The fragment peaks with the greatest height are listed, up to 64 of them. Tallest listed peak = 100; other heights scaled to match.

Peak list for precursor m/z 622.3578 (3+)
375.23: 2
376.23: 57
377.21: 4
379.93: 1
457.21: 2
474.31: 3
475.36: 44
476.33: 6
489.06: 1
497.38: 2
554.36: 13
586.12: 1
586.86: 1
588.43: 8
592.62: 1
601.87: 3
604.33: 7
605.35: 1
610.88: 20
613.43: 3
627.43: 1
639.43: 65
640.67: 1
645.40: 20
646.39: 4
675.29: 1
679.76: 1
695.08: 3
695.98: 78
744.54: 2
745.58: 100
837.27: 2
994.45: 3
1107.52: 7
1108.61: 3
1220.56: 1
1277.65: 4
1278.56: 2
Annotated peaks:
- 376.23: y1
- 377.21: y1 13C
- 475.36: y2
- 476.33: y2 13C
- 554.36: b10^2
- 588.43: y3
- 601.87: b11-18^2
- 610.88: b11^2
- 639.43: b12^2
- 645.40: y4
- 646.39: y4 13C
- 695.98: b13^2
- 745.58: b14^2
- 994.45: b9
- 1107.52: b10
- 1108.61: b10 13C
- 1277.65: b12
- 1278.56: b12 13C
Top candidate: [+42.0106]-GDILAHESELLGLVK[+229.1629]
Confidence in the match: fairly high, 90%
Molecular formula: C81[13C]4H142N19[15N]O26
Calculated mass: 1864.0509 Da
Mass error: +0.4 ppm
Protein's organism: Homo sapiens
Neutral mass: 1864.052 Da
Residues the ladder does not order: G1-E9

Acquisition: The specimen is from Homo sapiens. Cleaved with trypsin. The fragmentation method was CID, and the measurements were made on Orbitrap Fusion Lumos. Low-resolution MS/MS; allow 0.5 m/z on fragment masses.